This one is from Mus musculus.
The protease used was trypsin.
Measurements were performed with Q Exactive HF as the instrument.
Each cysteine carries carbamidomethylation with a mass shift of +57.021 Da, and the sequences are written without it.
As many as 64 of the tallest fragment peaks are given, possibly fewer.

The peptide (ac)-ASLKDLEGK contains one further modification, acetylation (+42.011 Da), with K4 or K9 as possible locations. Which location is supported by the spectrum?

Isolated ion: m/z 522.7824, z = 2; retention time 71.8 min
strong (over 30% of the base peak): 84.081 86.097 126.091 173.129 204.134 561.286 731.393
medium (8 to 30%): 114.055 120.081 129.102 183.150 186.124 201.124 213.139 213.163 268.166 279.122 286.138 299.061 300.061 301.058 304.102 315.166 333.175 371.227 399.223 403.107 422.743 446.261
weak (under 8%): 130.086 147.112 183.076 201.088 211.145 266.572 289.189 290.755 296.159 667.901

Site = K4; peptide = (ac)-ASLK(ac)DLEGK. K4 accounts for y2+ at 204.134, y4+ at 446.261 and y5+ at 561.286, which K9 cannot do.

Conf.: very strong
Fragment ions:
86.097,L/I immonium
173.129,int SL-CO
126.091,K(ac)-NH3 immonium
204.134,y2+
731.393,y6+
84.081,K-NH3 immonium
561.286,y5+
315.166,y3-H2O+
446.261,y4+
286.138,int K(ac)D
201.124,int SL
129.102,y1-H2O+
333.175,y3+
399.223,int LK(ac)D
186.124,y2-H2O+
114.055,b1+
422.743,y7++
371.227,int SLK(ac)
201.088,b2+
183.076,b2-H2O+
130.086,y1-NH3+
296.159,b3-H2O+
147.112,y1+